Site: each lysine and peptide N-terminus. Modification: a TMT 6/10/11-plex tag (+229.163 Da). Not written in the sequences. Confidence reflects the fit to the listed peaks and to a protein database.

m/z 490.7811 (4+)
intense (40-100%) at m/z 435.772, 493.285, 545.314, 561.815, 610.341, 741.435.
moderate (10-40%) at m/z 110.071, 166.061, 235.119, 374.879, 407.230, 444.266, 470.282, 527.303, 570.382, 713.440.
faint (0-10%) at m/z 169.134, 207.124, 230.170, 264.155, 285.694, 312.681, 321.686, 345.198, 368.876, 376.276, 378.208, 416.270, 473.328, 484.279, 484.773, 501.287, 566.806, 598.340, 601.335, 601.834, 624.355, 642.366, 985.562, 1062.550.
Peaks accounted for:
- imm. H, 110.071
- PH-CO internal, 207.124
- intact tag, 230.170
- PH internal, 235.119
- y3++, 285.694
- b1, 345.198
- y8+++, 374.879
- y1, 376.276
- y9+++, 407.230
- a2, 416.270
- y6++, 435.772
- b2, 444.266
- y2, 473.328
- y7-H2O++, 484.279
- y7-NH3++, 484.773
- y7++, 493.285
- b3-H2O, 527.303
- b3, 545.314
- y8++, 561.815
- y3, 570.382
- y9-H2O++, 601.335
- y9-H2O++ isotope, 601.834
- y9++, 610.341
- b4-H2O, 624.355
- b4, 642.366
- a5, 713.440
- b5, 741.435
- y7, 985.562
Matches:
1. DVTPVPHN(deam)GSRPPK (confidence 99%)
PTMs: deamidation on N8
Chemical formula: C81[13C]8H144N22[15N]2O25
Monoisotopic mass: 1959.0944 Da
Explained intensity: 89%
Bonds covered: 11 of 13
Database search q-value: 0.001
From protein: Small ribosomal subunit protein uS11 (rpsK, J7MB05)
Location: 112-125
Order taken from the database: G9-R11

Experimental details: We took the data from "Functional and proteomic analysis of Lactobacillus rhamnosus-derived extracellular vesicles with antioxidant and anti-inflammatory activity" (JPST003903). The sample analysed here came from Lacticaseibacillus rhamnosus. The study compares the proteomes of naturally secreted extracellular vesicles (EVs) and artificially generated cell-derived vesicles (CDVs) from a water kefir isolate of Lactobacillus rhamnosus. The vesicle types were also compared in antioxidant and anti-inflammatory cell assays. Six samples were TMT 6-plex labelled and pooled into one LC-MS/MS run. Recorded for this sample: strain: BS-Pro-8 (KCTC 15876BP); material: bacterial vesicles (extracellular vesicles and cell-derived vesicles, pooled); method: TMT 6-plex, nano-LC C18, Orbitrap Exploris 480; tmt channels: extracellular vesicles and cell-derived vesicles. Proteolytic enzyme: trypsin. For these spectra the fragmentation method was HCD.